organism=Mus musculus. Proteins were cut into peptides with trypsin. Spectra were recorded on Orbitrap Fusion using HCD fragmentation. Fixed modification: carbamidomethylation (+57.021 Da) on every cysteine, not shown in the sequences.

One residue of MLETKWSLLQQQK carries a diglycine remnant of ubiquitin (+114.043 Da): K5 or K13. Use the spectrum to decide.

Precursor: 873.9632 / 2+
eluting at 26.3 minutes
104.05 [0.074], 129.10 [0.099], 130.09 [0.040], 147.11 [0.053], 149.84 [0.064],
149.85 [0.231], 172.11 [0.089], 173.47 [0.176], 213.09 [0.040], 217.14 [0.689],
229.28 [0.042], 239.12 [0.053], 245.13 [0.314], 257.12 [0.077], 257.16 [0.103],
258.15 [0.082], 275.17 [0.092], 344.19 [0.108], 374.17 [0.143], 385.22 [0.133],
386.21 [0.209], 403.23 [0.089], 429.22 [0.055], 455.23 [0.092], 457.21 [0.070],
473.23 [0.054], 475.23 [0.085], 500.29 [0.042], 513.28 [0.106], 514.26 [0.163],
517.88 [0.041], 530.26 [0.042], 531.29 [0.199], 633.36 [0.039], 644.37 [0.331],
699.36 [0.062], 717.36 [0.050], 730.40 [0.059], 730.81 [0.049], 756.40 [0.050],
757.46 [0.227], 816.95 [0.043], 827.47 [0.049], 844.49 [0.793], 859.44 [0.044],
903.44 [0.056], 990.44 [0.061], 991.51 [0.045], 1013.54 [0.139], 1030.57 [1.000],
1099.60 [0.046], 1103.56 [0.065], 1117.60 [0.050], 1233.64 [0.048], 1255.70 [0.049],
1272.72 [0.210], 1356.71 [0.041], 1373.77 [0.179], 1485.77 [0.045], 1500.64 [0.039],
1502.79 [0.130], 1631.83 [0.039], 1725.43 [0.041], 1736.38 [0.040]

Checked against y5 at 644.37, y7 at 844.49 and y8 at 1030.57: K5 fits, no fit for K13. With the modification at K5, the peptide reads MLETK[GG]WSLLQQQK.

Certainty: 99%
Fragment ions:
- y1, 147.11
- y2, 275.17
- y3, 403.23
- y4, 531.29
- y5, 644.37
- y6, 757.46
- y7, 844.49
- y8, 1030.57
- y9, 1272.72
- y10, 1373.77
- y11, 1502.79
- b2, 245.13
- b3, 374.17
- b4, 475.23
- b5, 717.36
- b6, 903.44
- b8, 1103.56
- y1-H2O, 129.10
- y1-NH3, 130.09
- y2-H2O, 257.16
- y2-NH3, 258.15
- y3-H2O, 385.22
- y3-NH3, 386.21
- y4-H2O, 513.28
- y4-NH3, 514.26
- y7-NH3, 827.47
- y8-NH3, 1013.54
- y9-NH3, 1255.70
- y10-NH3, 1356.71
- y11-NH3, 1485.77
- b4-H2O, 457.21
- b5-H2O, 699.36
- a2, 217.14
- internal-QQ, 257.12
- internal-K[GG]W, 429.22
- internal-ETK[GG]-H2O, 455.23
- internal-ETK[GG], 473.23
- internal-WSLL, 500.29
- imm. M, 104.05